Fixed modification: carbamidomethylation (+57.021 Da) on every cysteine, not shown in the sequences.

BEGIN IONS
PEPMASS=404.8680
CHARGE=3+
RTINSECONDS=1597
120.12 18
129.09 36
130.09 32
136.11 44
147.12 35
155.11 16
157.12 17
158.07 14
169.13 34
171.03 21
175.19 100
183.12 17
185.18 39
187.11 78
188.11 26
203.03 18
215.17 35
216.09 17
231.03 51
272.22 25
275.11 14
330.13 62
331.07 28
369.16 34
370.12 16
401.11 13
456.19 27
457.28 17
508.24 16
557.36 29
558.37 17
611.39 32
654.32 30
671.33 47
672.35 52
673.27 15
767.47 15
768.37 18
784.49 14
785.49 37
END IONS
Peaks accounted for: y1 at 175.19; y3 at 369.16; y3²⁺ at 185.18; y4 at 456.19; y6 at 671.33; y7 at 784.49; b2 at 215.17; b3 at 330.13; y6-NH3 at 654.32; a2 at 187.11; a4 at 401.11; y5 or y10²⁺ at 557.36
Top candidate: VDDVINTSGHR, 0.99
Calculated monoisotopic mass: 1211.5895 Da
Precursor mass error: -6.0 ppm
Bond coverage: 7 of 10
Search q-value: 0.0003
Protein match: Acetyl-coenzyme A synthetase (AB1Y20_000779, A0AB34K5T0)
Position in protein: 576-586
Taxon: Prymnesium parvum
Precursor neutral mass: 1211.582 Da

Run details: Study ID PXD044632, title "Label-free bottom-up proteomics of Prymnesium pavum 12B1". The sample originates from Prymnesium parvum. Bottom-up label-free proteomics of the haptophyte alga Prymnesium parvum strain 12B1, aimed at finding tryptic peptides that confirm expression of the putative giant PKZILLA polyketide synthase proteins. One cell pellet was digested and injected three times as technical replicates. Experimental condition: strain: 12B1; material: lyophilized cell pellet; extract: tryptic peptides (urea/SDS lysate). Proteolysis: trypsin. Mass spectrometer Orbitrap Fusion, fragmentation HCD. MS2 resolution: low (0.5 m/z tolerance).